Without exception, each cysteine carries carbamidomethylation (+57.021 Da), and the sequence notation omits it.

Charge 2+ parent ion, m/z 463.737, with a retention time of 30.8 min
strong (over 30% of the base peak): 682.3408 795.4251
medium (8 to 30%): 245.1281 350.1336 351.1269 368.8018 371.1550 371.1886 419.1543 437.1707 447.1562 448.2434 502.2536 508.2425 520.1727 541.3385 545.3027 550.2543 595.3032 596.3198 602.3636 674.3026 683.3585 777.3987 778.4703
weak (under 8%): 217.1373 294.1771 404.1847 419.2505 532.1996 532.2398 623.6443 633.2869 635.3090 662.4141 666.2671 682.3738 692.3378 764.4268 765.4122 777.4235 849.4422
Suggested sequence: MLSFDSVK
Confidence in the match: confident
PTMs: none; Calculated mass: 925.4579 Da; Share of listed intensity explained: 42%; Cleavages seen: 4 of 7; Species: Brucella abortus; Measured neutral mass: 925.459 Da; Order not fixed by the main ion series: D5-K8
Interpreted peaks: 448.2434 y4+, 595.3032 y5+, 682.3408 y6+, 795.4251 y7+, 245.1281 b2+, 777.4235 y7-H2O+, 217.1373 a2+, 350.1336 internal SFD

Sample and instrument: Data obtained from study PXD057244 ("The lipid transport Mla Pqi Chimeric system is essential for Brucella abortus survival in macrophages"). organism=Brucella abortus. Experimental condition: material: cell lysate; extract: Strep-tag affinity pull-down of MpcA (MagStrep XT beads). The digesting enzyme was trypsin. Acquired on timsTOF Pro.